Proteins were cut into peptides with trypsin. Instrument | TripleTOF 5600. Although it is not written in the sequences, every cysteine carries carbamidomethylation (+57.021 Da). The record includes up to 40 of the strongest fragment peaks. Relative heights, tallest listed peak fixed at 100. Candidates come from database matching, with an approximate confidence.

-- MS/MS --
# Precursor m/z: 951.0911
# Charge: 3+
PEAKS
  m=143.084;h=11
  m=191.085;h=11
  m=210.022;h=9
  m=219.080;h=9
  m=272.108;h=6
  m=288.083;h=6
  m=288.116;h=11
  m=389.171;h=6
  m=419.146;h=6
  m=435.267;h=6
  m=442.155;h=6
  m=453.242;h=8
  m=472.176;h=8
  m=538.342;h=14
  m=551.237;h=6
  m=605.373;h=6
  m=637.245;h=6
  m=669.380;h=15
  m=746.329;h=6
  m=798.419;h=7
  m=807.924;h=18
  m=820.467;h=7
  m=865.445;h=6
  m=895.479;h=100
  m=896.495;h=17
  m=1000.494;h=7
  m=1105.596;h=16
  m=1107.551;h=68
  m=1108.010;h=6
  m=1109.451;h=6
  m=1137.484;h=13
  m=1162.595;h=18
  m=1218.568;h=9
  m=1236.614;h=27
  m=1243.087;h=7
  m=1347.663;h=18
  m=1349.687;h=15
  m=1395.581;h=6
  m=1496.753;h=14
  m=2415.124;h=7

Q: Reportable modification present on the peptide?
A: None to report.

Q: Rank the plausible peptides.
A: SMMSAESQTSEADFLEPDPEMHLLR (confidence 0.99)

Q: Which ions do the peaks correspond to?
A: 191.085 -> a2 | 219.080 -> b2 | 288.116 -> internal SAE | 419.146 -> b4-18 | 538.342 -> y4 | 637.245 -> b6 | 669.380 -> y5 | 798.419 -> y6 | 895.479 -> y7 | 1000.494 -> y17^2 | 1107.551 -> y9 | 1108.010 -> y19^2 | 1236.614 -> y10 | 1243.087 -> y22-17^2 | 1349.687 -> y11 | 1496.753 -> y12 | 2415.124 -> y21